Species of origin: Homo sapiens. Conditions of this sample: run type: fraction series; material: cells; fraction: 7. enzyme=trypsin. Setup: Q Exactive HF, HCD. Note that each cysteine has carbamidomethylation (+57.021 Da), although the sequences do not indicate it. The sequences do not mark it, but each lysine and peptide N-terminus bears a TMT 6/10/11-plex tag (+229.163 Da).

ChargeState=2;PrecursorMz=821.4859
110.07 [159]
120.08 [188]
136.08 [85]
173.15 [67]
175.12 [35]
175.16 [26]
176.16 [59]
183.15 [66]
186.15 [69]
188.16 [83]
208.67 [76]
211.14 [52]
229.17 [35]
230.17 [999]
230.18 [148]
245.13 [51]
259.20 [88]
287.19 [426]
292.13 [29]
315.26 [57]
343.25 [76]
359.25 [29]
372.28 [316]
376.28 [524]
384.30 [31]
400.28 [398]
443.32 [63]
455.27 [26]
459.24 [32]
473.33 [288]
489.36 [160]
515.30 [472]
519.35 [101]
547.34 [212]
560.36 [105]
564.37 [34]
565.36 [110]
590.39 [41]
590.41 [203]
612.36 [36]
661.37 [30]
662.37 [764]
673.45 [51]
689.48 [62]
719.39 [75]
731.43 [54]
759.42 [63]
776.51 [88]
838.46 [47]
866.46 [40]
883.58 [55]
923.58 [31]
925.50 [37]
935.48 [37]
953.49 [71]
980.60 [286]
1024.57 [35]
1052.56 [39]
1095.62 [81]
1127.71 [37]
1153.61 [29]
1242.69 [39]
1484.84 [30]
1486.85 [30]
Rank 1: GIFN(deam)GFSVTLK
Assignment confidence: 99%
Monoisotopic mass: 1640.9543 Da
Explained intensity: 67%
Backbone bonds with an ion: 10 of 10
Protein match: Solute carrier family 25 member 3 (SLC25A3, Q00325)
Taxon: Homo sapiens
Neutral mass: 1640.957 Da
Stretches of unproven order: none
Annotation: 376.28 y1; 489.36 y2; 590.41 y3; 689.48 y4; 776.51 y5; 923.58 y6; 980.60 y7; 1095.62 y8; 1242.69 y9; 287.19 b1; 400.28 b2; 547.34 b3; 662.37 b4; 719.39 b5; 866.46 b6; 953.49 b7; 1052.56 b8; 1153.61 b9; 359.25 y1-NH3; 935.48 b7-H2O; 259.20 a1; 372.28 a2; 519.35 a3; 838.46 a6; 925.50 a7; 1024.57 a8; 292.13 int GFS; 120.08 immonium F; 230.17 whole tag